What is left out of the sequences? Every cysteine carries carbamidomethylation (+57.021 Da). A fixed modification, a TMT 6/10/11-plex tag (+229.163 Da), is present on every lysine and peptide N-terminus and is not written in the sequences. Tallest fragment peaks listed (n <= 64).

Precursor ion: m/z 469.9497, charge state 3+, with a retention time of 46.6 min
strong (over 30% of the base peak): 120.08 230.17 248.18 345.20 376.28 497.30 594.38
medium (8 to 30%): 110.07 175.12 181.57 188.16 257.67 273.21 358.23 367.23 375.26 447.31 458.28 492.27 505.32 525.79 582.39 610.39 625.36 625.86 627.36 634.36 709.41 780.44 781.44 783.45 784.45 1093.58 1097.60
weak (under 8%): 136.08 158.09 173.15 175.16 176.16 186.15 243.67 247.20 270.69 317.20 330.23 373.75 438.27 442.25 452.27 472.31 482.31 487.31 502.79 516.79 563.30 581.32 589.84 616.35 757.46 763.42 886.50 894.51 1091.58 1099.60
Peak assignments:
y1 376.28
y2 505.32
y3 634.36
y5 894.51
b1 358.23
b2++ 257.67
b5++ 452.27
b6++ 516.79
y2-H2O 487.31
y3-H2O 616.35
y4-H2O 763.42
b2-NH3 497.30
b3-NH3 610.39
b4-NH3 757.46
b5-NH3 886.50
a1 330.23
immonium F 120.08
tag ion 230.17
Sequence: QRLFEEK
Probability: 0.99
Mods: only the fixed ones
Chemical formula: C58[13C]8H108N14[15N]2O17
Monoisotopic mass: 1406.8287 Da
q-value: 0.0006
From protein: Arginine--tRNA ligase, cytoplasmic (Rars1, Q9D0I9)
Measured neutral mass: 1406.827 Da
Stretches of unproven order: L3-F4

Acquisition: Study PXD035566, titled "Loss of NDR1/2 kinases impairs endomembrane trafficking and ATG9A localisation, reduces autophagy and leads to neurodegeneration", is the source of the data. In terms of species, the sample is from Mus musculus. The protease here was trypsin. Mass spectrometer: Orbitrap Eclipse. Fragmentation method: HCD.